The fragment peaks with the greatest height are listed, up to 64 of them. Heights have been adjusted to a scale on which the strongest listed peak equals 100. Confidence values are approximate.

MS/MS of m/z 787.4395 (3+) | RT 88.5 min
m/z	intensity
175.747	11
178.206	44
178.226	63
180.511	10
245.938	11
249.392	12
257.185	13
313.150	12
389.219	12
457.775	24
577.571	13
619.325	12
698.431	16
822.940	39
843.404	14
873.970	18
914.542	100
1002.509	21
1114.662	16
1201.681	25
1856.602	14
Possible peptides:
* QFILLTPQSMSSLPSSK(+114.04)LIR	0.90
Mods: a diglycine remnant of ubiquitin on K17
Precursor error: +1.4 ppm
Share of listed intensity explained: 45%
Cleavages seen: 5 of 19
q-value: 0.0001
Taxon: Homo sapiens
Measured neutral mass: 2359.297 Da
Residues the ladder does not order: Q1-I3, L4-T6, P7-M10, S12-L13, P14-R20
Fragment assignments: int PQS at 313.15; b3 at 389.22; y7(2+) at 457.78; y14(2+) at 822.94; y7 at 914.54; y9 at 1114.66; y10 at 1201.68

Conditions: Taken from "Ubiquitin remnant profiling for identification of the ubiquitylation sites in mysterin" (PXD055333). Sample source (organism): Homo sapiens. Recorded for this sample: strain: HEK293T; material: cells; extract: K-ε-GG ubiquitin remnant peptide enrichment. Proteolysis was carried out with trypsin. Run on Orbitrap Fusion Lumos, fragmented with HCD.